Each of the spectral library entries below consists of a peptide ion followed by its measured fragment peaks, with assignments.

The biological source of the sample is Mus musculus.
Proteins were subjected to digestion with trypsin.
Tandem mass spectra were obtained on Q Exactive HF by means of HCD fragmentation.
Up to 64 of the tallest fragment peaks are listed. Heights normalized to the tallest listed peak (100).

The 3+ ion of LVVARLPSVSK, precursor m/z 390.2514
[110.072,14]; [115.087,9]
[119.049,6]; [120.081,9]
[129.102,56] <y1-H2O>; [130.086,36] <y1-NH3>
[136.076,66]; [141.066,5]
[147.113,60] <y1>; [156.077,8]
[171.113,6] <internal VA>; [171.149,10]
[173.128,8]; [183.149,6] <internal LP-CO>
[185.165,100] <a2>; [201.124,6]
[211.145,4] <internal LP>; [213.159,21] <b2>
[216.113,6]; [216.138,46]
[234.145,58] <y2>; [235.111,7]
[246.181,7]; [258.145,6]
[269.162,4]; [282.119,4]
[299.139,4]; [301.333,10]
[306.149,8]; [310.114,10]
[327.214,10] <internal VAR>; [340.186,7]
[371.204,4]; [420.249,4] <y4>
[423.197,7]; [429.264,15] <y8++>
[440.297,5] <internal VARL>; [453.278,5]
[462.240,12]; [469.791,7] <y9-H2O++>
[478.797,90] <y9++>; [498.305,5]
[504.277,9]; [517.299,6] <y5>
[528.332,26] <y10++>; [585.361,12]
[596.388,8]; [606.375,9]
[624.383,29]; [680.410,5]
[693.427,6]; [695.455,40]
[705.442,5]; [711.415,6]
[723.450,34]; [782.486,8]
[792.478,6]; [794.522,10]
[810.485,16]; [822.516,8]
[828.490,5]; [840.490,4] <y8-NH3>
[857.529,7]; [909.549,5]
ID confidence: firm, 99%

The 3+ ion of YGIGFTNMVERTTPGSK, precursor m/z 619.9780
[102.055,16] <imm. E>; [110.072,15]
[120.081,100] <imm. F>; [129.102,20] <y1-H2O>
[130.086,13] <y1-NH3>; [136.076,38] <imm. Y>
[143.118,4]; [147.113,21] <y1>
[169.134,6]; [185.092,5]
[201.124,5]; [213.087,19]
[217.082,4]; [221.092,13] <b2>
[227.066,4]; [244.165,5]
[245.076,9]; [253.166,9]
[262.140,4]; [270.193,8]
[301.187,5]; [301.335,8]
[326.171,11]; [388.220,18] <y4>
[417.260,8]; [432.236,6]
[456.873,5]; [457.206,8]
[464.268,9]; [552.293,5]
[578.764,6]; [579.307,12]
[585.353,12]; [604.279,5]
[610.307,5] <y11++>; [610.809,5] <y11++ M+1>
[614.304,4] <prec-NH3+++>; [616.283,6]
[636.281,5]; [644.299,5]
[652.309,4]; [652.806,14]
[660.832,12] <y12++>; [667.308,5]
[678.374,7]; [684.302,7]
[684.803,15]; [685.303,17]
[714.404,8]; [715.398,7]
[734.368,9] <y13++>; [754.365,5] <y14-NH3++>
[762.877,39] <y14++>; [819.416,6] <y15++>
[829.420,23]; [847.926,10] <y16++>
[927.525,5]; [930.456,5]
[931.461,6]; [958.463,18]
[959.466,26]; [974.521,5] <y9>
[1078.524,4]; [1137.523,5]
ID confidence: firm, 99%

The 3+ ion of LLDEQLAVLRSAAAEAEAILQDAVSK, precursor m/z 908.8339
[129.102,10] <y1-H2O>; [147.113,14] <y1>
[199.180,100] <a2>; [201.087,26] <internal AE>
[216.127,23]; [227.175,41] <b2>
[234.145,60] <y2>; [245.077,19] <internal DE>
[272.124,26] <internal AAE>; [315.129,9] <internal QDA>
[333.213,24] <y3>; [342.202,37] <b3>
[357.175,12] <internal LQD>; [358.161,9] <internal LDE>
[373.133,23] <internal DEQ>; [404.250,31] <y4>
[428.210,9]; [471.245,17] <b4>
[486.219,25] <internal LDEQ>; [519.277,38] <y5>
[557.255,9]; [599.300,26] <b5>
[630.310,15] <y6-NH3>; [647.335,54] <y6>
[670.333,13]; [690.896,11] <b13++>
[699.379,12]; [712.387,18] <b6>
[713.377,9]; [726.410,9] <b14++>
[760.419,97] <y7>; [769.405,9]
[770.415,13]; [783.423,12] <b7>
[790.935,16] <b15++>; [798.445,8]
[865.459,16] <y17++>; [869.483,17]
[870.465,11]; [873.502,60] <y8>
[882.493,16] <b8>; [890.977,10] <b17++>
[899.460,9]; [922.000,24] <y18++>
[926.502,11] <b18++>; [940.520,9]
[944.540,58] <y9>; [971.534,28] <y19++>
[1007.051,56] <y20++>; [1063.594,36] <y21++>
[1069.559,12]; [1073.582,36] <y10>
[1083.576,10]; [1127.624,22] <y22++>
[1144.620,37] <y11>; [1151.679,9] <b10>
[1154.621,10]; [1192.150,14] <y23++>
[1249.652,50] <y24++>; [1273.664,17] <y12>
[1309.742,12] <b12>; [1344.704,11] <y13>
[1380.788,15] <b13>; [1451.822,15] <b14>
ID confidence: firm, 99%